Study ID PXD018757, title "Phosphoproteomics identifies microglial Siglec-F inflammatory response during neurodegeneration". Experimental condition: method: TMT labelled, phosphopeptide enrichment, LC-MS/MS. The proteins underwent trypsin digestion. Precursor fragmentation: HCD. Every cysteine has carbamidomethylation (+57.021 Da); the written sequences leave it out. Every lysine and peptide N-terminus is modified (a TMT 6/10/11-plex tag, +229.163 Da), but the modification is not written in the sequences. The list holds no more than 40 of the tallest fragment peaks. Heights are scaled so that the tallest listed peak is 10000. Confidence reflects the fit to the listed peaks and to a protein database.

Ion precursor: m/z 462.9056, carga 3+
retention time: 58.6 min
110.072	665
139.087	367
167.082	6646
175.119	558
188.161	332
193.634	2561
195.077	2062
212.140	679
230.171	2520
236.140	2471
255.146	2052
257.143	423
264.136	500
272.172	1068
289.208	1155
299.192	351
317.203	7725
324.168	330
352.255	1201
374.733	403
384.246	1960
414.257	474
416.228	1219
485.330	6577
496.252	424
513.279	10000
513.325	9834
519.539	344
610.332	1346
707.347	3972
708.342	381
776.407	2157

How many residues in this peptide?
Length: 11 residues.

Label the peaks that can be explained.
175.119: y1
272.172: y2
416.228: y4
513.279: y5
257.143: y5(2+)
610.332: y6
317.203: b1
414.257: b2
513.325: b3
255.146: y2-17
496.252: y5-17
776.407: y8-98
289.208: a1
485.330: a3
230.171: tag ion

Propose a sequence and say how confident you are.
SPVPS(+79.97)PPGSPR
ID confidence: 99%

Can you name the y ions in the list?
y1, y2, y4, y5 and y6.